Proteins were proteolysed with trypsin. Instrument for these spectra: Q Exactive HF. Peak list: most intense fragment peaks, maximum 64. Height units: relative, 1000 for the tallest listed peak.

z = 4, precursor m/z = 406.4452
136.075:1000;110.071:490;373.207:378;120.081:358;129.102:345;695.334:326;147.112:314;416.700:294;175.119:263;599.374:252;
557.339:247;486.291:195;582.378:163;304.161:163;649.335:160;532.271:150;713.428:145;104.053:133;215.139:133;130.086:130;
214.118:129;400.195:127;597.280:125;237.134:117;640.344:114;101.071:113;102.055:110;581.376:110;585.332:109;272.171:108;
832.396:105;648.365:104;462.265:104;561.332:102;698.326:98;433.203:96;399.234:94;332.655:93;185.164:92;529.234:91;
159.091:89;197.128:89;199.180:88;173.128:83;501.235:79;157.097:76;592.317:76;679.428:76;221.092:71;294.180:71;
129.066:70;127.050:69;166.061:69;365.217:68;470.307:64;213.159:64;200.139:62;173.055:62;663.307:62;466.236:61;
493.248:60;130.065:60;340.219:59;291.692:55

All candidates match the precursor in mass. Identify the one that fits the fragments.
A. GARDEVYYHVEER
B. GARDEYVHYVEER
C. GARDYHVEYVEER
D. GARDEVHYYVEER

Option B, GARDEYVHYVEER. How many b and y ions match? 9 for A, 11 for B, 7 for C and 8 for D.

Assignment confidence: 99%
Annotation:
- a2, 101.071
- Imm-E, 102.055
- Imm-H, 110.071
- b2, 129.066
- Imm-Y, 136.075
- y1, 175.119
- y2, 304.161
- b4, 400.195
- y6^2+, 416.700
- y3, 433.203
- y7^2+, 466.236
- b5, 529.234
- y4, 532.271
- y5, 695.334
- y6, 832.396